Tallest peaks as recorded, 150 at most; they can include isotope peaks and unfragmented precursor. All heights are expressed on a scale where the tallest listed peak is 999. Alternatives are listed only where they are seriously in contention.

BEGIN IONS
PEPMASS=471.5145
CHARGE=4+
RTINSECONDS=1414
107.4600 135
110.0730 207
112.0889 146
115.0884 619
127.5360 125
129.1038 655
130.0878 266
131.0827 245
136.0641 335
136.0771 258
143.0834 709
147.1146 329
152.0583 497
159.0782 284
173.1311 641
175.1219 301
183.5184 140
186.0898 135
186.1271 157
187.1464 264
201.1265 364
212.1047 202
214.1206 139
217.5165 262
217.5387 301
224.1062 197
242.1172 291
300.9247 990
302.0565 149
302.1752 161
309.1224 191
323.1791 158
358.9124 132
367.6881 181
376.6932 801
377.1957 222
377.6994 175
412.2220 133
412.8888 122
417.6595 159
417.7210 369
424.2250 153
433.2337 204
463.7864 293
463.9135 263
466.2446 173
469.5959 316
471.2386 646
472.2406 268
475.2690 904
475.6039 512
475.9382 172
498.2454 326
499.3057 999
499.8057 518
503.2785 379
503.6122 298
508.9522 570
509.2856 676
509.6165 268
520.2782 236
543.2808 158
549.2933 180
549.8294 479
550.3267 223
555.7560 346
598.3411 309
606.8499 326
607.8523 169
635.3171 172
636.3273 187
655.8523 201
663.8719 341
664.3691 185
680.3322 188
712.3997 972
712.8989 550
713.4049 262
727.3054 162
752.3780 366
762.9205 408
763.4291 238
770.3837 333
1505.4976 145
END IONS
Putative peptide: GTTVTPNNTASRPSKPVR, confident
Modifications: none
Molecular formula: C78H135N27O27
Monoisotopic mass: 1882.0021 Da
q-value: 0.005
Taxon: Leuconostoc gelidum
Order not fixed by the main ion series: G1-T2, T3-V4, S11-K15, P16-V17
Fragment assignments:
- 175.1219: y1
- 186.1271: y3++
- 463.7864: y8++
- 499.3057: y9++
- 549.8294: y10++
- 606.8499: y11++
- 663.8719: y12++
- 712.3997: y13++
- 475.2690: y13+++
- 762.9205: y14++
- 508.9522: y14+++
- 159.0782: b2
- 598.3411: y11-NH3++
- 242.1172: b3-H2O
- 131.0827: a2
- 302.1752: TTV internal
- 412.2220: VTPN internal
- 112.0889: R-NH3 immonium
- 475.6039: y13+++ iso1
- 475.9382: y13+++ iso2
- 499.8057: y9++ iso1
- 509.2856: y14+++ iso1
- 509.6165: y14+++ iso2
- 550.3267: y10++ iso1
- 664.3691: y12++ iso1
- 712.8989: y13++ iso1
- 713.4049: y13++ iso2
- 763.4291: y14++ iso1

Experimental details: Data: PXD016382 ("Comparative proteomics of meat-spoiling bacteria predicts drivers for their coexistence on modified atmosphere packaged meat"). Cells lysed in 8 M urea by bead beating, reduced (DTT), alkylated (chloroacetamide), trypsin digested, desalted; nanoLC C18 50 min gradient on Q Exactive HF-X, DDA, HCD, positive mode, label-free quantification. Digestion protease: trypsin. Instrument: Q Exactive HF-X; fragmentation: HCD.